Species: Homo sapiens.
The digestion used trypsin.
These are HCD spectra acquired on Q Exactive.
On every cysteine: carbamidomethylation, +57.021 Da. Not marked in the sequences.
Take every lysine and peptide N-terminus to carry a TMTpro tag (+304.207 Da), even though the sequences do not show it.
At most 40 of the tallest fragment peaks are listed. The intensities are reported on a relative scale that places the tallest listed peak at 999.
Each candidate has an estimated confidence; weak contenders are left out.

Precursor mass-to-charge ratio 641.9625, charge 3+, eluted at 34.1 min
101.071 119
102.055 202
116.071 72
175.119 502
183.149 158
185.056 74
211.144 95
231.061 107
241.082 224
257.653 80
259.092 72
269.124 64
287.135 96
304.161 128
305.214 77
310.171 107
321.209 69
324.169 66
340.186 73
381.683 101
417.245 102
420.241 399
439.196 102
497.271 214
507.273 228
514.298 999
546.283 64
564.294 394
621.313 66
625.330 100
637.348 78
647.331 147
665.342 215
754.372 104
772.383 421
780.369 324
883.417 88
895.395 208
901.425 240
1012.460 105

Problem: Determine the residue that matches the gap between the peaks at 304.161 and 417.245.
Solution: Difference 113.084, in line with leucine or isoleucine (L/I) (residue mass 113.084).

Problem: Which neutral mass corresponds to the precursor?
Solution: 1922.866 Da, calculated as (m/z − 1.00728) × 3.

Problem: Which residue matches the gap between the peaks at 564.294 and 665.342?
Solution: A residue mass of 101.048, that of threonine (T), matches the observed gap of 101.048.

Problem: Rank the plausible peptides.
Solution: DSGTDDQEEEPLER
Confidence in the match: 0.99

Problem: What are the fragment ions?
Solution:
175.119  y1 +R
304.161  y2 +E
417.245  y3 +L
514.298  y4 +P
257.653  y4^2
772.383  y6 +EE
901.425  y7 +E
420.241  b1 +D
507.273  b2 +S
564.294  b3 +G
665.342  b4 +T
780.369  b5 +D
895.395  b6 +D
287.135  y2-NH3
497.271  y4-NH3
625.330  y5-H2O
754.372  y6-H2O
883.417  y7-H2O
1012.460  y8-NH3
546.283  b3-H2O
647.331  b4-H2O
637.348  a4
183.149  PL-CO internal
211.144  PL internal
231.061  DD internal
241.082  EE-H2O internal
259.092  EE internal
340.186  EPL internal
101.071  imm(Q)
102.055  imm(E)
305.214  whole tag

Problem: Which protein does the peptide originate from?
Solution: Ribonuclease H2 subunit C (RNASEH2C, Q8TDP1), residues 101 to 114.

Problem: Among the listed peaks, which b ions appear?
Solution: b1, b2, b3, b4, b5 and b6.

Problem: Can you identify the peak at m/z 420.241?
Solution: The ion b1 gives the peak at m/z 420.241; it corresponds to the first residue (D), charge 1+.